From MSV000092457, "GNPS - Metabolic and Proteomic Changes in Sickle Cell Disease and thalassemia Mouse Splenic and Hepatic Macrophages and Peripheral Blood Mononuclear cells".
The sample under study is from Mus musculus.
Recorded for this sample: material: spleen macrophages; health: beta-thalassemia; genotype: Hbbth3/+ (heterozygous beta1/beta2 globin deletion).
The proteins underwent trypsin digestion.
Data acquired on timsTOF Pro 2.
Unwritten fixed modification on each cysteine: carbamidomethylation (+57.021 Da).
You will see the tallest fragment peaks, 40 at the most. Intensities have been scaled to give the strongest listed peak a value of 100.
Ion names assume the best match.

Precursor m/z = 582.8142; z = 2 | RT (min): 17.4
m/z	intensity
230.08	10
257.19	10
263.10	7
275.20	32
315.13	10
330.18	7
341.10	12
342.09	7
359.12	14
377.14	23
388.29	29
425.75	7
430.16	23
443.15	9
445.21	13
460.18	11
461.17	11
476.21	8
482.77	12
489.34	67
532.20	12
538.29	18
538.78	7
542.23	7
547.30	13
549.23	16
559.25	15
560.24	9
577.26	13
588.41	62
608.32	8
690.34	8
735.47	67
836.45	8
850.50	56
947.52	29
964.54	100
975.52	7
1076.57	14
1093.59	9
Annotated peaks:
| m/z | ion |
|---|---|
| 275.20 | y2 |
| 850.50 | y7 |
| 964.54 | y8 |
| 482.77 | y8^2 |
| 1093.59 | y9 |
| 547.30 | y9^2 |
| 315.13 | b3 |
| 257.19 | y2-H2O |
| 947.52 | y8-NH3 |
| 1076.57 | y9-NH3 |
| 538.29 | y9-H2O^2 |
| 538.78 | y9-NH3^2 |
Candidates, best first:
* AENEFVTVKK - probable, 90%
PTMs: none | Monoisotopic mass: 1163.6186 Da | Precursor mass error: -4.1 ppm | Bond coverage: 4 of 9 | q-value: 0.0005 | Observed mass: 1163.614 Da | Residues the ladder does not order: E4-V8